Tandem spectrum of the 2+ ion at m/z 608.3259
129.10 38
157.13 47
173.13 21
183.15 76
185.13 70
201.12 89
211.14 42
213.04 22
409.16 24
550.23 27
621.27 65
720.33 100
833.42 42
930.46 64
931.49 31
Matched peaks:
ion	m/z
y4	550.23
y5 +A	621.27
y6 +V	720.33
y7 +I	833.42
y8 +P	930.46
b2 +IA	185.13
y1-H2O	129.10
a2	157.13
int. PI-CO	183.15
int. PI	211.14
Peptide call: IATPIVAC[+57.0215]NEK
Probability correct: 99%
Elemental formula: C52H90N14O17S | Theoretical neutral mass: 1214.6329 Da | Error: +3.6 ppm | Matched intensity: 75% | Protein match: Type II NADH:quinone oxidoreductase (SAV0941, Q99VE0) | Neutral mass: 1214.637 Da | Order taken from the database: I1-A2, C8-K11

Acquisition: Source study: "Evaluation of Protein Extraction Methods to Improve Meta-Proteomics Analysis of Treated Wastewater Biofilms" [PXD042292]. Protein cleavage by trypsin. Spectra were acquired on Q Exactive HF.